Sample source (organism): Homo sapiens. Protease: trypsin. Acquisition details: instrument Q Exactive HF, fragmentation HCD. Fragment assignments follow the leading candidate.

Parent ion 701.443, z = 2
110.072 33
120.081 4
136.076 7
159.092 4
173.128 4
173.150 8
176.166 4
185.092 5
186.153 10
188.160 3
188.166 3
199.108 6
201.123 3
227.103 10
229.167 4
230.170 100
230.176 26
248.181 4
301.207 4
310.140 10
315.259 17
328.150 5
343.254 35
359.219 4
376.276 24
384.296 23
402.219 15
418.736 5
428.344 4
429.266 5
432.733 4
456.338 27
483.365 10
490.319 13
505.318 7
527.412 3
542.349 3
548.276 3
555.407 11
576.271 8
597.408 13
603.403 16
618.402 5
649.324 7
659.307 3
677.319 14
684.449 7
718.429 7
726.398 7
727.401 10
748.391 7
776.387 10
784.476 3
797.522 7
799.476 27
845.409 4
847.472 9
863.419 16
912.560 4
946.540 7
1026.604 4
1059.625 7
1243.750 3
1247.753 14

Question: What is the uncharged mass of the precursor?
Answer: Neutral mass = 2 × (m/z − 1.00728) = 1400.871 Da.

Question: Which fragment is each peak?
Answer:
whole tag: 230.170
a1: 315.259
b1: 343.254
y1: 376.276
a2: 428.344
b2: 456.338
y2: 490.319
a3: 527.412
b3: 555.407
y3: 603.403
b4: 684.449
y4: 718.429
b5: 799.476
y5: 847.472
b6: 912.560
y6: 946.540
b7: 1026.604
y7: 1059.625

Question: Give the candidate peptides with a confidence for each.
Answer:
1. (tmt)-LLVEDINK(tmt) (almost certain)

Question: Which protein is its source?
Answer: Zinc transporter ZIP10 (SLC39A10, Q9ULF5), residues 383 to 390.